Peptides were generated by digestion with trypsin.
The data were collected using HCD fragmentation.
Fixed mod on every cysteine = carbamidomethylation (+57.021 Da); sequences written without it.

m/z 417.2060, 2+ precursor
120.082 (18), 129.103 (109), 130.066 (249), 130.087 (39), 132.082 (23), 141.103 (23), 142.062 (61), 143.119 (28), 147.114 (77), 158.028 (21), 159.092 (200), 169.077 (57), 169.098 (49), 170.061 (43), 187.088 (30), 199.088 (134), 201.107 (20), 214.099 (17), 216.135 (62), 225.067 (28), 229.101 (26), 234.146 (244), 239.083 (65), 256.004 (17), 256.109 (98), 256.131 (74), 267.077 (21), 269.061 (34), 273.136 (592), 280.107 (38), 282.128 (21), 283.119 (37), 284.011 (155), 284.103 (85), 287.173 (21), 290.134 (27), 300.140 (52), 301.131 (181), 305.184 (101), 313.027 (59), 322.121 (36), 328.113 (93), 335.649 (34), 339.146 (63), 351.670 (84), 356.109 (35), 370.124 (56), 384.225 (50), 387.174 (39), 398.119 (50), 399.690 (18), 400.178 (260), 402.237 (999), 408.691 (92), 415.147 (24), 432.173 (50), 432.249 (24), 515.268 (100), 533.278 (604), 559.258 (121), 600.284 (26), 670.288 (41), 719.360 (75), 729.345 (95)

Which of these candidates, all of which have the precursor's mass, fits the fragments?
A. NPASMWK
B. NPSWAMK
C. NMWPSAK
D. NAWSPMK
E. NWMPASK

E

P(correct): 99%
Ion assignments: y1-H2O (129.10); y1-NH3 (130.09); internal PA-CO (141.10); y1 (147.11); immonium W (159.09); internal PA (169.10); internal MP-CO (201.11); y2-H2O (216.14); internal MP (229.10); y2 (234.15); internal PAS (256.13); a2 (273.14); b2-H2O (283.12); b2-NH3 (284.10); y3-H2O (287.17); internal MPA (300.14); b2 (301.13); y3 (305.18); y6-NH3^2 (351.67); y4-H2O (384.23); internal MPAS (387.17); y4 (402.24); p-NH3^2 (408.69); b3-NH3 (415.15); b3 (432.17); y5-H2O (515.27); y5 (533.28); y6 (719.36)